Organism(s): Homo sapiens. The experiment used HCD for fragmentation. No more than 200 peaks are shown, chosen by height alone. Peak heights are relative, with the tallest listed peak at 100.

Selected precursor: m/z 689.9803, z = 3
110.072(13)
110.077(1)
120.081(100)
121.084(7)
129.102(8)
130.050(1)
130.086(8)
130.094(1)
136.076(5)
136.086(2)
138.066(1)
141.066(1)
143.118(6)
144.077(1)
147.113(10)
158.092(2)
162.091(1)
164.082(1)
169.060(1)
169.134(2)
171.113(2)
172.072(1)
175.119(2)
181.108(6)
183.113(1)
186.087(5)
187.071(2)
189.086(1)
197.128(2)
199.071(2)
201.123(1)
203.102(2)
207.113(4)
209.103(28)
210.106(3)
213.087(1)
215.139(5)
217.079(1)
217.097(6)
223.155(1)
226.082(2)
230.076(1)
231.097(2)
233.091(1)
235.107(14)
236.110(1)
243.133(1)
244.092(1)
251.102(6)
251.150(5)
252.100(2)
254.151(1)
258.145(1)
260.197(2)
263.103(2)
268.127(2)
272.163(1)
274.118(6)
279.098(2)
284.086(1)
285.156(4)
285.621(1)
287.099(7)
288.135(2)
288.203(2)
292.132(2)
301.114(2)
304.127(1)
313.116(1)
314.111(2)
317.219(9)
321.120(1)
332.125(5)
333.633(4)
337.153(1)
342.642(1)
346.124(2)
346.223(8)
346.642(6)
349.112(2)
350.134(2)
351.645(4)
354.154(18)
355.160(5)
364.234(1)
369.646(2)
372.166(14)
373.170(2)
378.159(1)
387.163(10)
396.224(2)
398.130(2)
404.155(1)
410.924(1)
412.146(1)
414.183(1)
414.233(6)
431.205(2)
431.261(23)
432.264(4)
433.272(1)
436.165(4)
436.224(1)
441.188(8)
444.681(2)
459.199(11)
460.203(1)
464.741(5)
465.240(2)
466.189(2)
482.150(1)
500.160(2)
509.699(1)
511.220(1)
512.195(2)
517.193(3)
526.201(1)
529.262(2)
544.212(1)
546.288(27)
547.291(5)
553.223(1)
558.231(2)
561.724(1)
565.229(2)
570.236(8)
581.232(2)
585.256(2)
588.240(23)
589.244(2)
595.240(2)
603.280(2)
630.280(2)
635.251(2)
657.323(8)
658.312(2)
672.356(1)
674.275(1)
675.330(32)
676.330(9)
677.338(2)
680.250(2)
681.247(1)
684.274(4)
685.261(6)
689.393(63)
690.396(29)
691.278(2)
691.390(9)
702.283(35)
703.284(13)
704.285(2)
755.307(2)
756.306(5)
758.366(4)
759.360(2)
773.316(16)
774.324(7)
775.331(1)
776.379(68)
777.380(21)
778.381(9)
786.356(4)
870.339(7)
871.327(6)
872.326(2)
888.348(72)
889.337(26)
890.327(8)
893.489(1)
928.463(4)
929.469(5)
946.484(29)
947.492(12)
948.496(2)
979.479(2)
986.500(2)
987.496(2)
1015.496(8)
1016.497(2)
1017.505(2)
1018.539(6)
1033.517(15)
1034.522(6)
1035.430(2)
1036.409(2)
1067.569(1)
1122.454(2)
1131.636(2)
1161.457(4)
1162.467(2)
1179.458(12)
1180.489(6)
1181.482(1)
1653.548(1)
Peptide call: HAYSENADFSGLTEDNGLK
How sure: confident, 99%
Also possible: -
Elemental formula: C88H130N24O34
Order not fixed by the main ion series: H1-A2, G11-L12
Peak assignments: y(1) = 147.11, y(2) = 260.20, y(3) = 317.22, y(4) = 431.26, y(5) = 546.29, y(6) = 675.33, y(7) = 776.38, y(9) = 946.48, y(10) = 1033.52, b(2) = 209.10, b(3) = 372.17, b(4) = 459.20, b(5) = 588.24, b(6) = 702.28, b(6)^2+ = 351.65, b(7) = 773.32, b(7)^2+ = 387.16, b(8) = 888.35, b(8)^2+ = 444.68, b(10) = 1122.45, b(10)^2+ = 561.72, y(1)-H2O = 129.10, y(1)-NH3 = 130.09, y(4)-NH3 = 414.23, y(5)-NH3 = 529.26, y(6)-H2O = 657.32, y(7)-H2O = 758.37, y(8)-H2O^2+ = 436.22, y(9)-H2O^2+ = 464.74, y(10)-H2O = 1015.50, b(3)-H2O = 354.15, b(4)-H2O = 441.19, b(5)-H2O^2+ = 285.62, b(6)-H2O = 684.27, b(6)-NH3 = 685.26, b(6)-H2O^2+ = 342.64, b(7)-H2O = 755.31, b(7)-H2O^2+ = 378.16, b(8)-H2O = 870.34, b(8)-NH3 = 871.33, b(8)-NH3^2+ = 436.17, b(9)-NH3^2+ = 509.70, b(11)-H2O = 1161.46, b(11)-H2O^2+ = 581.23, a(2) = 181.11, a(4) = 431.21, GL-CO internal = 143.12, NG-CO internal = 144.08, NA-CO internal = 158.09, GL internal = 171.11, NG internal = 172.07, NA internal = 186.09, AD internal = 187.07, LT-H2O internal = 197.13, TE-CO internal = 203.10, AY-CO internal = 207.11, TE-H2O internal = 213.09, LT internal = 215.14, EN-H2O internal = 226.08, DN internal = 230.08, TE internal = 231.10, YS-H2O internal = 233.09, AY internal = 235.11, EN internal = 244.09, YS internal = 251.10, SGL internal = 258.15, DF internal = 263.10, NGL internal = 285.16, DNG internal = 287.10, NAD internal = 301.11, DFS-H2O internal = 332.13, TED internal = 346.12, DFS internal = 350.13, imm H = 110.07, imm F = 120.08, imm Y = 136.08, imm F 13C = 121.08, b(2) 13C = 210.11, AY internal 13C = 236.11, b(3)-H2O 13C = 355.16, b(3) 13C = 373.17, y(4) 13C = 432.26, y(4) 13C2 = 433.27, b(4) 13C = 460.20, y(9)-H2O^2+ 13C = 465.24, y(5) 13C = 547.29, b(5) 13C = 589.24, y(6) 13C = 676.33, y(6) 13C2 = 677.34, b(6) 13C = 703.28, b(6) 13C2 = 704.29, b(7) 13C = 774.32, b(7) 13C2 = 775.33, y(7) 13C = 777.38, y(7) 13C2 = 778.38, b(8)-NH3 13C = 872.33, y(9) 13C = 947.49, y(9) 13C2 = 948.50, y(10)-H2O 13C = 1016.50, y(10)-H2O 13C2 = 1017.51, y(10) 13C = 1034.52, b(11)-H2O 13C = 1162.47